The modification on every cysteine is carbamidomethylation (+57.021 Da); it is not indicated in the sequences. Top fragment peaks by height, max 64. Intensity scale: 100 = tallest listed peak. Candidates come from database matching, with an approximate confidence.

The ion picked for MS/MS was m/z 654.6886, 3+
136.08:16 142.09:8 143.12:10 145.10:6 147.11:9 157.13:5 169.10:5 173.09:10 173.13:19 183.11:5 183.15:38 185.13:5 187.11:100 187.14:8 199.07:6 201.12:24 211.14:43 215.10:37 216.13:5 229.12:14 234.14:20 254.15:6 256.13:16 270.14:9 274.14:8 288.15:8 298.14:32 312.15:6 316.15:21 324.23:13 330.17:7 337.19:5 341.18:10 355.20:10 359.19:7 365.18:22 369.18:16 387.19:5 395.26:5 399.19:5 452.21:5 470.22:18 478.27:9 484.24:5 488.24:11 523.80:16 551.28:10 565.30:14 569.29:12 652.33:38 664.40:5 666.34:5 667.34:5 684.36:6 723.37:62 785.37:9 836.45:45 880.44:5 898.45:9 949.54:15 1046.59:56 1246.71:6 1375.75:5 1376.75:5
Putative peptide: DVTATVESLPLIASSIMSK (confidence 99%)
Molecular formula: C85H148N20O30S; Monoisotopic mass: 1961.0391 Da; Precursor error: +2.5 ppm; Bond coverage: 16 of 18; Neutral mass: 1961.044 Da
Fragment matches: 147.11: y1, 234.14: y2, 365.18: y3, 478.27: y4, 565.30: y5, 652.33: y6, 723.37: y7, 836.45: y8, 949.54: y9, 1046.59: y10, 523.80: y10 2+, 1246.71: y12, 1375.75: y13, 215.10: b2, 316.15: b3, 387.19: b4, 488.24: b5, 216.13: y2-H2O, 298.14: b3-H2O, 369.18: b4-H2O, 470.22: b5-H2O, 569.29: b6-H2O, 785.37: b8-H2O, 898.45: b9-H2O, 187.11: a2, 288.15: a3, 359.19: a4, 145.10: int. TA-CO, 157.13: int. IA-CO, 173.09: int. TA, 173.13: int. VT-CO, 183.11: int. VT-H2O, 183.15: int. LP-CO, 185.13: int. IA, 201.12: int. VT, 211.14: int. LP, 229.12: int. VE, 256.13: int. TAT-H2O, 274.14: int. TAT, 312.15: int. TVE-H2O, 324.23: int. LPL, 330.17: int. TVE, 395.26: int. PLIA, 1376.75: y13 13C

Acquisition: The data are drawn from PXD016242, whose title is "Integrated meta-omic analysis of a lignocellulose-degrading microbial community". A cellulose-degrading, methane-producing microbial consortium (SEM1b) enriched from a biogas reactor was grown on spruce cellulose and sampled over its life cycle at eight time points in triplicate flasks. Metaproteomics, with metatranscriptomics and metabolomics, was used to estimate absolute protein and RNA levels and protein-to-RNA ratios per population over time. Conditions of this sample: organism: SEM1b microbial consortium (Ruminiclostridium thermocellum, Coprothermobacter proteolyticus, Methanothermobacter thermautotrophicus and others); material: cells from culture; medium: spruce cellulose medium; time: 18 h. Digestion was done with trypsin. Note that the data were acquired on Q Exactive with HCD fragmentation.